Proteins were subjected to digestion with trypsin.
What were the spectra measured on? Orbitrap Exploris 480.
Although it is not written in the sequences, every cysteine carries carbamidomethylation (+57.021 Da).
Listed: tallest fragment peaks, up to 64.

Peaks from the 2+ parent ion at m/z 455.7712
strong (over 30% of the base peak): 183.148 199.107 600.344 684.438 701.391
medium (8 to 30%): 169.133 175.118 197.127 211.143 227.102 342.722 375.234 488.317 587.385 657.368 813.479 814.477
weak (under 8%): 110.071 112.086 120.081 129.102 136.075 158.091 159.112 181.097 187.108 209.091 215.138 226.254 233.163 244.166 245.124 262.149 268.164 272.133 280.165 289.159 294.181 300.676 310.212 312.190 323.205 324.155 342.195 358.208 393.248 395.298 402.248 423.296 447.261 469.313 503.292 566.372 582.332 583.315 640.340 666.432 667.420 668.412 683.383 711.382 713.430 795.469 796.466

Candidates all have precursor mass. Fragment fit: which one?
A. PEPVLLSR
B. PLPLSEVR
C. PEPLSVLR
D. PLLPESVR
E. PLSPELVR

Best fit: A
b and y ions that find a matching peak: 10 for A, 3 for B, 7 for C, 3 for D and 3 for E.

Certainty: high
Ions assigned: y1 175.12, y2 262.15, y3 375.23, y4 488.32, y5 587.39, y6 684.44, y6^2 342.72, y7 813.48, b2 227.10, b3 324.16, y1-NH3 158.09, y2-NH3 245.12, y3-NH3 358.21, y6-H2O 666.43, y7-H2O 795.47, b2-H2O 209.09, a2 199.11, parent-NH3^2 447.26, internal PV-CO 169.13, internal PV 197.13, internal PVL 310.21, internal PVLL 423.30, Imm-R-NH3 112.09